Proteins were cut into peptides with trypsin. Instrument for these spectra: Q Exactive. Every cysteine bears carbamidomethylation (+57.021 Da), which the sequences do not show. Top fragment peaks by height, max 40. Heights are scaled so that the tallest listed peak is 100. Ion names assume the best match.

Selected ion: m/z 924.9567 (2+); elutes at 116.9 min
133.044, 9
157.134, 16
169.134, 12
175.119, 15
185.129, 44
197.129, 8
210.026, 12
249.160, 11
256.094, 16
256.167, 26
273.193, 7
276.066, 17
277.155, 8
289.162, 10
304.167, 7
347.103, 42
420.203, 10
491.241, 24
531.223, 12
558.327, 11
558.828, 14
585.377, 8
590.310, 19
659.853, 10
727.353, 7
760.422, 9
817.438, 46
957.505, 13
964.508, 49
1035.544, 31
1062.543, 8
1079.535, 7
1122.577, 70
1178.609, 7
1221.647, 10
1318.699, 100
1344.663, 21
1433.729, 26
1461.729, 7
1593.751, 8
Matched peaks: y(1) = 175.12 | y(2) = 289.16 | y(3) = 420.20 | y(4) = 491.24 | y(5) = 590.31 | y(7) = 760.42 | y(8) = 817.44 | y(9) = 964.51 | y(10) = 1035.54 | y(11) = 1122.58 | y(12) = 1221.65 | y(13) = 1318.70 | y(13)(2+) = 659.85 | y(14) = 1433.73 | y(15) = 1593.75 | b(2) = 185.13 | b(3) = 256.17 | b(5) = 531.22 | b(7) = 727.35 | a(2) = 157.13 | int(PV-CO) = 169.13 | int(PV) = 197.13 | int(CD) = 276.07 | int(ACD) = 347.10 | immonium C(cam) = 133.04
Leading candidate: ALACDPVSAFGGIVAMNR, 99%
Bond coverage: 15 of 17
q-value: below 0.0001
Neutral mass: 1847.899 Da
Residues whose order the peaks leave open: A1-L2, G12-I13